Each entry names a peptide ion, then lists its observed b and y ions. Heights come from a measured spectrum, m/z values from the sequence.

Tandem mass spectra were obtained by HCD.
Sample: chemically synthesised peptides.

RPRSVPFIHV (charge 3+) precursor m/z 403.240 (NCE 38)
{118.086, 7} "y1"
{205.635, 9} "b3(2+)"
{249.151, 15} "b4(2+)"
{254.161, 6} "b2"
{255.145, 39} "y2"
{298.685, 38} "b5(2+)"
{306.679, 1} "y5(2+)"
{347.211, 61} "b6(2+)"
{368.229, 5} "y3"
{410.262, 3} "b3"
{420.746, 100} "b7(2+)"
{477.288, 12} "b8(2+)"
{497.294, 1} "b4"
{515.298, 1} "y4"
{596.363, 5} "b5"
{612.350, 1} "y5"
{693.415, 9} "b6"
{798.451, 4} "y7"
{840.484, 34} "b7"
{953.568, 2} "b8"
{954.552, 1} "y8"

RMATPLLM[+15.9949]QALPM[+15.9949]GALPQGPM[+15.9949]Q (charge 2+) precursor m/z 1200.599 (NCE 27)
{147.076, 3} "y1"
{294.112, 3} "y2"
{391.165, 15} "y3"
{448.186, 22} "y4"
{460.234, 4} "b4"
{673.297, 100} "y6"
{783.455, 3} "b7"
{786.381, 12} "y7"
{914.440, 3} "y9"
{930.490, 5} "b8"
{1058.549, 5} "b9"
{1127.564, 5} "b21(2+)"
{1129.586, 5} "b10"
{1158.528, 41} "y11"
{1242.670, 47} "b11"
{1271.612, 3} "y12"
{1486.758, 4} "b13"
{1614.816, 7} "b15"
{1727.901, 47} "b16"
{1953.012, 8} "b18"

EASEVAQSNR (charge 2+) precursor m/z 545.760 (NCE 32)
{175.119, 9} "y1"
{201.087, 9} "b2"
{288.119, 3} "b3"
{376.194, 18} "y3"
{417.162, 4} "b4"
{504.252, 28} "y4"
{516.230, 4} "b5"
{575.290, 100} "y5"
{674.358, 47} "y6"
{803.401, 16} "y7"
{890.433, 33} "y8"

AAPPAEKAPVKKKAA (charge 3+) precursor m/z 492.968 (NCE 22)
{143.081, 21} "b2"
{240.134, 4} "b3"
{406.771, 1} "y8(2+)"
{570.859, 2} "y11(2+)"
{619.385, 45} "y12(2+)"
{658.906, 1} "b13(2+)"
{667.911, 100} "y13(2+)"
{703.430, 1} "y14(2+)"

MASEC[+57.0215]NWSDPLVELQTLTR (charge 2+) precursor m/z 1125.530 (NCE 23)
{175.119, 11} "y1"
{276.167, 33} "y2"
{389.251, 20} "y3"
{419.159, 4} "b4"
{490.298, 29} "y4"
{579.190, 5} "b5"
{618.357, 28} "y5"
{693.233, 10} "b6"
{731.441, 39} "y6"
{860.484, 93} "y7"
{879.312, 32} "b7"
{916.454, 13} "y15(2+)"
{959.552, 19} "y8"
{966.344, 13} "b8"
{980.975, 4} "y16(2+)"
{1024.491, 30} "y17(2+)"
{1081.371, 69} "b9"
{1169.689, 100} "y10"
{1284.716, 35} "y11"
{1291.508, 11} "b11"
{1371.748, 57} "y12"
{1390.577, 26} "b12"
{1519.619, 5} "b13"
{1557.827, 13} "y13"

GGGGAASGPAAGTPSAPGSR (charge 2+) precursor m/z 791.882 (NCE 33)
{175.119, 8} "y1"
{229.093, 7} "b4"
{300.130, 29} "b5"
{371.167, 18} "b6"
{416.225, 65} "y4"
{458.199, 7} "b7"
{487.262, 9} "y5"
{515.221, 10} "b8"
{534.775, 12} "y12(2+)"
{574.294, 6} "y6"
{612.274, 4} "b9"
{671.347, 100} "y7"
{683.311, 5} "b10"
{754.348, 9} "b11"
{772.395, 15} "y8"
{829.416, 97} "y9"
{900.453, 43} "y10"
{912.417, 5} "b13"
{971.490, 8} "y11"
{1068.543, 99} "y12"
{1125.565, 73} "y13"
{1212.597, 65} "y14"
{1283.634, 20} "y15"

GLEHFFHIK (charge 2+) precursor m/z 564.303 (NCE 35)
{147.113, 100} "y1"
{171.113, 50} "b2"
{219.111, 6} "b4(2+)"
{260.197, 47} "y2"
{300.155, 9} "b3"
{366.179, 6} "b6(2+)"
{397.256, 22} "y3"
{414.729, 56} "y6(2+)"
{434.709, 43} "b7(2+)"
{437.214, 22} "b4"
{479.251, 18} "y7(2+)"
{491.251, 13} "b8(2+)"
{544.324, 24} "y4"
{584.283, 23} "b5"
{691.393, 33} "y5"
{731.351, 23} "b6"
{828.452, 27} "y6"
{868.410, 35} "b7"
{957.494, 13} "y7"

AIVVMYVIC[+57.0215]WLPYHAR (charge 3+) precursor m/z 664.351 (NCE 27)
{185.128, 67} "b2"
{284.197, 48} "b3"
{383.215, 8} "y3"
{383.265, 10} "b4"
{551.766, 11} "y8(2+)"
{608.308, 25} "y9(2+)"
{643.331, 100} "y5"
{657.842, 8} "y10(2+)"
{739.374, 38} "y11(2+)"
{756.415, 28} "y6"
{804.894, 77} "y12(2+)"
{854.429, 71} "y13(2+)"
{903.963, 71} "y14(2+)"
{942.494, 27} "y7"
{1102.525, 51} "y8"
{1215.609, 25} "y9"

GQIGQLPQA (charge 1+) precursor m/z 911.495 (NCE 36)
{186.087, 89} "b2"
{218.114, 20} "y2"
{299.171, 100} "b3"
{315.166, 94} "y3"
{356.193, 18} "b4"
{428.250, 8} "y4"
{484.251, 8} "b5"
{597.336, 4} "b6"

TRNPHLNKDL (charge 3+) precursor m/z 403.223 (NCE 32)
{132.102, 30} "y1"
{247.129, 10} "y2"
{258.156, 26} "b2"
{303.659, 65} "b5(2+)"
{360.201, 26} "b6(2+)"
{370.208, 7} "y6(2+)"
{372.199, 100} "b3"
{375.224, 15} "y3"
{417.222, 56} "b7(2+)"
{418.735, 2} "y7(2+)"
{469.252, 34} "b4"
{481.270, 16} "b8(2+)"
{489.267, 18} "y4"
{538.783, 23} "b9(2+)"
{602.351, 9} "y5"
{606.311, 83} "b5"
{719.395, 24} "b6"
{739.410, 3} "y6"
{833.438, 15} "b7"

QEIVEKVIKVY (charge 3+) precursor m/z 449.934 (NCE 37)
{182.081, 100} "y1"
{258.108, 14} "b2"
{281.150, 33} "y2"
{371.193, 11} "b3"
{375.250, 14} "y6(2+)"
{409.245, 59} "y3"
{439.771, 4} "y7(2+)"
{489.305, 8} "y8(2+)"
{522.329, 24} "y4"
{621.397, 17} "y5"
{749.492, 13} "y6"
{878.535, 6} "y7"

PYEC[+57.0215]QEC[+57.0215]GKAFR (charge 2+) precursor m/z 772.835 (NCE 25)
{175.119, 26} "y1"
{261.123, 42} "b2"
{322.187, 18} "y2"
{390.166, 43} "b3"
{393.224, 44} "y3"
{578.341, 25} "y5"
{642.777, 100} "y10(2+)"
{724.308, 86} "y11(2+)"
{738.372, 49} "y6"
{807.298, 19} "b6"
{867.414, 39} "y7"
{995.473, 19} "y8"
{1152.445, 17} "b9"
{1155.503, 53} "y9"
{1284.546, 60} "y10"

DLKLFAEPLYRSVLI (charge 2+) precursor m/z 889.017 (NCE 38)
{229.118, 11} "b2"
{245.186, 8} "y2"
{357.213, 15} "b3"
{470.297, 42} "b4"
{617.366, 11} "b5"
{960.588, 100} "y8"
{1089.630, 32} "y9"
{1160.667, 64} "y10"
{1307.736, 92} "y11"
{1420.820, 41} "y12"